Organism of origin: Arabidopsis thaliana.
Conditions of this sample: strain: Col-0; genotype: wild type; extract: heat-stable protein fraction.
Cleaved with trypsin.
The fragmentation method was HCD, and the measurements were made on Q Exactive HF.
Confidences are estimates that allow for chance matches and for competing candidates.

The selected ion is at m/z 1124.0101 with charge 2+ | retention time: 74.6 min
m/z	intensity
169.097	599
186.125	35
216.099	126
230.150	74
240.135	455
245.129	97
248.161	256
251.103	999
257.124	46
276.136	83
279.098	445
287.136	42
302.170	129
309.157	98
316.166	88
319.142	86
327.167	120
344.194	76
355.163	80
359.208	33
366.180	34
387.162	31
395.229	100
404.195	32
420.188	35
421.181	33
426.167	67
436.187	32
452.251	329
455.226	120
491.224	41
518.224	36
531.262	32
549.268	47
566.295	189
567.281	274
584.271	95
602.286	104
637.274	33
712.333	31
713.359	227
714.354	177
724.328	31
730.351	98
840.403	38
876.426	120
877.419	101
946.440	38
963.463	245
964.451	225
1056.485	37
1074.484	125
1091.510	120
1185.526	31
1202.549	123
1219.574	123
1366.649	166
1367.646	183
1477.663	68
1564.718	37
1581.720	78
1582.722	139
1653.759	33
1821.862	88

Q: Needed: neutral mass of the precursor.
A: The calculation (m/z − 1.00728) × 2 returns 2246.006 Da.

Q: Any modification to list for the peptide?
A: Yes, the peptide bears deamidation on Q8.

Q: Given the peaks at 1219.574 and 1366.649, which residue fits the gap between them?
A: Gap 147.075: phenylalanine (F), residue mass 147.068.

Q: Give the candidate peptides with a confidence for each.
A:
1) DYFPAASQ[Deamidated]FQQSYFNGFTK [probable, 95%]

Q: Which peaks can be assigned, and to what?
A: PA internal (169.097), QS internal (216.099), y2-H2O (230.150), PAA internal (240.135), FP internal (245.129), y2 (248.161), a2 (251.103), QQ internal (257.124), FQ internal (276.136), b2 (279.098), FPA internal (316.166), FNG internal (319.142), PAAS internal (327.167), y3 (395.229), FQQ internal (404.195), NGFT internal (420.188), b3 (426.167), y4 (452.251), FQQS internal (491.224), y5-NH3 (549.268), y5 (566.295), y6 (713.359), y7 (876.426), y8-NH3 (946.440), y8 (963.463), y9-NH3 (1074.484), y9 (1091.510), y10-NH3 (1202.549), y10 (1219.574), y11 (1366.649), y11 M+1 (1367.646), y12-H2O (1477.663), y13-H2O (1564.718), y13 (1582.722), y14 (1653.759), y16 (1821.862)

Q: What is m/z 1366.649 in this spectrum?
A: At m/z 1366.649 the ion is y11, which denotes the last 11 residues (FQQSYFNGFTK), charge 1+.